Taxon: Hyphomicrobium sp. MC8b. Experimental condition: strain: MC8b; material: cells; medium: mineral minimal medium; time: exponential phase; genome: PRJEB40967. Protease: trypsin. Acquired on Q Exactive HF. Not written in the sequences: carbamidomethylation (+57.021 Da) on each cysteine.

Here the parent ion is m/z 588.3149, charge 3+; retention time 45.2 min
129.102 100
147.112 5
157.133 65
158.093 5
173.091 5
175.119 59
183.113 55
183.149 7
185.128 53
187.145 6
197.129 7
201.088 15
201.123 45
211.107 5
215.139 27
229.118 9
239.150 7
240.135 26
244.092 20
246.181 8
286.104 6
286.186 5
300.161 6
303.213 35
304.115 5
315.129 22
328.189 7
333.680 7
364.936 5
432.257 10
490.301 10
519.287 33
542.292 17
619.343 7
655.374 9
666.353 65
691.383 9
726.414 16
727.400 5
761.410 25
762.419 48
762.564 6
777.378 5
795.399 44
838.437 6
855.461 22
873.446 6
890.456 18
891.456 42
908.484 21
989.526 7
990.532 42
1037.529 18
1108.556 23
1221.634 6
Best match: KVDQALAELEFSEKR
ID confidence: near certain, 99%
Elemental formula: C77H127N21O26
Theoretical neutral mass: 1761.9261 Da
Mass error: -1.8 ppm
Matched intensity: 57%
Cleavages seen: 10 of 14
Source protein: Large ribosomal subunit protein uL22 (rplV, N0B3V7)
Position in protein: 40-54
Measured neutral mass: 1761.923 Da
Residues whose order the peaks leave open: K1-A5
Marked peaks:
- 157.133: int. AL-CO
- 158.093: y1-NH3+
- 173.091: int. AE-CO
- 175.119: y1+
- 185.128: int. AL
- 201.088: int. AE
- 244.092: int. DQ
- 286.186: y2-NH3+
- 303.213: y2+
- 315.129: int. DQA
- 328.189: b6++
- 333.680: y5++
- 432.257: y3+
- 519.287: y4+
- 542.292: b5+
- 655.374: b6+
- 666.353: y5+
- 726.414: b7+
- 777.378: y6-H2O+
- 795.399: y6+
- 838.437: b8-NH3+
- 855.461: b8+
- 890.456: y7-H2O+
- 891.456: y7-NH3+
- 908.484: y7+
- 1037.529: y8+
- 1108.556: y9+
- 1221.634: y10+